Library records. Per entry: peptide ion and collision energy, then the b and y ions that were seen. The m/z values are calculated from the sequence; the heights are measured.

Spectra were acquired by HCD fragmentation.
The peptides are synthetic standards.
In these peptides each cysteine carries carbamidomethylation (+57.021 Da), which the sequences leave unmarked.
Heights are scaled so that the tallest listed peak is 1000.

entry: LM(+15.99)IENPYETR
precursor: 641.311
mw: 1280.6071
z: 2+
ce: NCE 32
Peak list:
175.119(59) <y1>
261.127(611) <b2>
276.167(186) <y2>
333.166(13) <y5^2>
374.211(111) <b3>
405.209(45) <y3>
503.253(46) <b4>
511.251(4) <y8^2>
568.273(38) <y4>
584.769(24) <y9^2>
617.296(19) <b5>
665.325(531) <y5>
779.368(443) <y6>
908.411(536) <y7>
1021.495(1000) <y8>
1168.530(30) <y9>

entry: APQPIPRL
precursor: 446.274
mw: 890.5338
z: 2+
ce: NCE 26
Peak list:
132.102(1) <y1>
169.097(85) <b2>
249.674(1) <y4^2>
288.203(9) <y2>
297.156(71) <b3>
298.200(11) <y5^2>
362.229(11) <y6^2>
380.727(2) <b7^2>
385.256(126) <y3>
394.208(5) <b4>
410.756(290) <y7^2>
498.340(21) <y4>
507.293(11) <b5>
595.393(1000) <y5>
723.451(182) <y6>
820.504(11) <y7>

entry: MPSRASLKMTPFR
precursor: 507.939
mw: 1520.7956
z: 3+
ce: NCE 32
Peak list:
175.119(243) <y1>
210.124(28) <y3^2>
315.655(18) <b6^2>
322.187(247) <y2>
372.197(22) <b7^2>
390.215(45) <y6^2>
419.240(282) <y3>
436.245(69) <b8^2>
472.234(26) <b4>
501.765(94) <b9^2>
520.288(229) <y4>
543.271(21) <b5>
552.289(16) <b10^2>
630.303(46) <b6>
647.358(120) <y11^2>
651.328(398) <y5>
674.349(33) <b12^2>
695.885(1000) <y12^2>
743.387(148) <b7>
779.423(62) <y6>
871.482(77) <b8>

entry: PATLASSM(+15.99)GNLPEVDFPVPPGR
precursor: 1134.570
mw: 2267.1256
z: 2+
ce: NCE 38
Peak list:
169.097(274) <b2>
175.119(161) <y1>
232.140(21) <y2>
270.145(550) <b3>
329.193(109) <y3>
383.229(117) <b4>
426.246(1000) <y4>
454.266(74) <b5>
525.314(36) <y5>
541.298(40) <b6>
622.367(257) <y6>
769.436(918) <y7>
884.462(71) <y8>
946.430(33) <b10>
983.531(80) <y9>
1112.573(30) <y10>
1209.626(367) <y11>
1322.710(54) <y12>
1436.753(39) <y13>
1493.775(99) <y14>

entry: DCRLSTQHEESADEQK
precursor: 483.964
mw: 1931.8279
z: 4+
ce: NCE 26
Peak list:
147.113(121) <y1>
216.587(132) <b3^2>
260.124(114) <y4^2>
273.129(89) <b4^2>
275.171(179) <y2>
276.065(57) <b2>
295.643(96) <y5^2>
316.645(244) <b5^2>
339.159(55) <y6^2>
367.169(51) <b6^2>
376.501(50) <b9^3>
404.214(170) <y3>
419.516(92) <b10^3>
432.166(350) <b3>
434.525(26) <y11^3>
448.526(98) <b11^3>
463.536(33) <y12^3>
472.205(53) <b12^3>
499.727(89) <b8^2>
501.230(54) <y13^3>
510.548(28) <b13^3>
519.241(1000) <y4>
536.731(112) <y9^2>
545.250(163) <b4>
553.264(415) <y14^3>
564.249(112) <b9^2>
590.278(258) <y5>
600.760(124) <y10^2>
606.608(257) <y15^3>
628.770(371) <b10^2>
632.282(81) <b5>
651.284(713) <y11^2>
672.286(776) <b11^2>
677.310(316) <y6>
694.800(680) <y12^2>
707.804(174) <b12^2>
751.342(23) <y13^2>
765.318(181) <b13^2>
806.353(96) <y7>
829.839(58) <b14^2>
861.388(52) <b7>
935.395(48) <y8>
1072.454(26) <y9>

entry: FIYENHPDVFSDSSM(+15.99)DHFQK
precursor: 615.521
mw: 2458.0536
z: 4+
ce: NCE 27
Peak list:
147.113(55) <y1>
187.104(7) <y4^3>
261.160(178) <b2>
275.171(24) <y2>
280.153(13) <y4^2>
411.184(11) <y6^2>
422.240(27) <y3>
424.223(8) <b3>
454.700(28) <y7^2>
498.216(88) <y8^2>
552.572(35) <y14^3>
555.730(16) <y9^2>
559.299(25) <y4>
598.258(18) <y15^3>
599.246(41) <y10^2>
636.272(73) <y16^3>
672.780(17) <y11^2>
674.326(19) <y5>
679.287(71) <y17^3>
679.948(32) <b17^3>
722.314(33) <y12^2>
728.970(9) <b18^3>
733.641(1000) <y18^3>
771.336(113) <y19^3>
771.657(129) <b19^3>
779.828(13) <y13^2>
804.367(11) <b6>
821.361(23) <y6>
828.354(107) <y14^2>
896.883(21) <y15^2>
908.393(22) <y7>
953.905(21) <y16^2>
995.425(24) <y8>
1197.484(22) <y10>

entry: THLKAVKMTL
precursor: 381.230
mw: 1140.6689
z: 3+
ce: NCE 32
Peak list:
132.102(925) <y1>
233.150(135) <y2>
239.114(1000) <b2>
352.198(431) <b3>
389.750(154) <b7^2>
492.285(214) <y4>
662.391(84) <y6>
790.486(121) <y7>

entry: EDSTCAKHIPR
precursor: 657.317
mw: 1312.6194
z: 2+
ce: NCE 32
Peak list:
175.119(135) <y1>
245.077(41) <b2>
272.172(1000) <y2>
332.109(22) <b3>
361.227(18) <y6^2>
385.256(203) <y3>
433.157(14) <b4>
441.242(92) <y7^2>
491.766(79) <y8^2>
522.315(313) <y4>
535.282(389) <y9^2>
592.796(82) <y10^2>
593.187(17) <b5>
650.410(150) <y5>
664.224(18) <b6>
721.447(149) <y6>
881.477(129) <y7>
929.378(19) <b8>
982.525(41) <y8>
1042.462(84) <b9>
1069.557(48) <y9>

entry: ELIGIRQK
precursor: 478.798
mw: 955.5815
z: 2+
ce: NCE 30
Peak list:
147.113(257) <y1>
243.134(373) <b2>
275.171(8) <y2>
301.193(132) <y5^2>
356.218(18) <b3>
357.735(369) <y6^2>
413.239(21) <b4>
414.277(77) <y7^2>
431.272(155) <y3>
544.357(87) <y4>
601.378(1000) <y5>
682.425(9) <b6>
714.462(643) <y6>
810.483(34) <b7>
827.546(9) <y7>

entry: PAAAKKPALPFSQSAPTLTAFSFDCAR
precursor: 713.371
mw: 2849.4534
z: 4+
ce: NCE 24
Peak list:
169.097(59) <b2>
175.119(116) <y1>
240.134(72) <b3>
311.171(61) <b4>
378.161(90) <y6^2>
406.187(118) <y3>
424.771(76) <b9^2>
451.695(220) <y7^2>
473.298(44) <b10^2>
521.214(323) <y4>
537.737(80) <y9^2>
555.310(92) <b17^3>
593.005(69) <b18^3>
626.688(317) <b19^3>
654.377(60) <b13^2>
668.282(654) <y5>
693.330(130) <y12^2>
728.400(153) <b22^3>
733.412(694) <b15^2>
755.314(1000) <y6>
832.462(463) <b17^2>
889.004(304) <b18^2>
902.383(913) <y7>
939.528(261) <b19^2>
973.420(280) <y8>
975.046(433) <b20^2>
1074.467(198) <y9>

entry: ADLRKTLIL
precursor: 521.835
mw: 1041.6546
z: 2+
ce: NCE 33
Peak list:
132.102(172) <y1>
187.071(110) <b2>
245.186(365) <y2>
343.203(63) <b6^2>
372.261(84) <y6^2>
399.745(409) <b7^2>
428.803(902) <y7^2>
456.287(396) <b8^2>
486.316(36) <y8^2>
685.399(233) <b6>
743.514(62) <y6>
798.483(1000) <b7>
856.598(22) <y7>
911.567(186) <b8>

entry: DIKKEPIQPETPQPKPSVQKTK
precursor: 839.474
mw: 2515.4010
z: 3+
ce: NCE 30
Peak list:
147.113(54) <y1>
229.118(64) <b2>
248.160(231) <y2>
357.213(50) <b3>
376.255(96) <y3>
476.777(33) <b8^2>
485.308(133) <b4>
504.314(67) <y4>
506.811(93) <y9^2>
589.824(51) <b10^2>
603.382(27) <y5>
614.351(602) <b5>
619.367(326) <y11^2>
640.348(130) <b11^2>
669.891(178) <y12^2>
734.412(22) <y13^2>
752.904(46) <b13^2>
782.938(411) <y14^2>
787.467(533) <y7>
824.488(70) <b7>
846.968(65) <y15^2>
903.510(26) <y16^2>
915.562(58) <y8>
952.036(735) <y17^2>
952.546(1000) <b8>
1012.615(504) <y9>
1016.557(195) <y18^2>
1080.605(194) <y19^2>
1135.131(44) <b20^2>
1178.642(56) <b10>
1237.726(255) <y11>
1279.689(53) <b11>
1338.774(51) <y12>
1504.801(22) <b13>
1564.869(65) <y14>